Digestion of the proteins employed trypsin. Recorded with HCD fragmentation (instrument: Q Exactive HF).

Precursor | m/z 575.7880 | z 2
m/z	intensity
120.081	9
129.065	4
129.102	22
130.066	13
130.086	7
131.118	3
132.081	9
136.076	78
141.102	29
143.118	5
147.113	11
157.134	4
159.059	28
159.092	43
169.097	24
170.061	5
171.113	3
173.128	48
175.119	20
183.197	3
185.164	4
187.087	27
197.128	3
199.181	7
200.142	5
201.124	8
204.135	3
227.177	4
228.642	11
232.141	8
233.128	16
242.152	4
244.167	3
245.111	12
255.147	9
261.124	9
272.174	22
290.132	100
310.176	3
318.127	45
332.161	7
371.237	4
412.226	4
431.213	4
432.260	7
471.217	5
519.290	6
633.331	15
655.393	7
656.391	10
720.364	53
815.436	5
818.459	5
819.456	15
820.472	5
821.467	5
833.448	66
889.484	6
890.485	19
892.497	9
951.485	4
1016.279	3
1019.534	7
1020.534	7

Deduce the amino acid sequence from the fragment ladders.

Precursor m/z 575.7880, charge 2+, neutral mass 1149.561 Da.

The y series goes from the C-terminus, and its starting value is water plus a proton (19.018):
y1 175.119: +156.101 = R
y2 232.141: +57.022 = G
y4 432.260: +200.119 = a gap that could be L/I + S, or T + V
y5 519.290: +87.030 = S
y6 633.331: +114.041 = N
y7 720.364: +87.033 = S
y8 833.448: +113.084 = L/I
y9 1019.534: +186.086 = W
Step from the last y ion to MH+: 131.03 = M

b ladder (N-terminus first), start = proton (1.007):
b2 318.127: +317.120 = a gap that could be M + W
b3 431.213: +113.086 = L/I

Combined: MWLSNS<200.119>GR. These steps give only the mass of each gap. L is written for L/I.

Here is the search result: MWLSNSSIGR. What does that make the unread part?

200.119: SI, 200.116 by calculation
Calculated mass 1149.560 Da; observed 1149.561 Da.

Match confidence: 0.99
Annotated peaks: 159.092 [immonium W], 175.119 [y1], 232.141 [y2], 290.132 [a2], 318.127 [b2], 431.213 [b3], 432.260 [y4], 519.290 [y5], 633.331 [y6], 720.364 [y7], 815.436 [y8-18], 833.448 [y8], 1019.534 [y9], 1020.534 [y9 13C]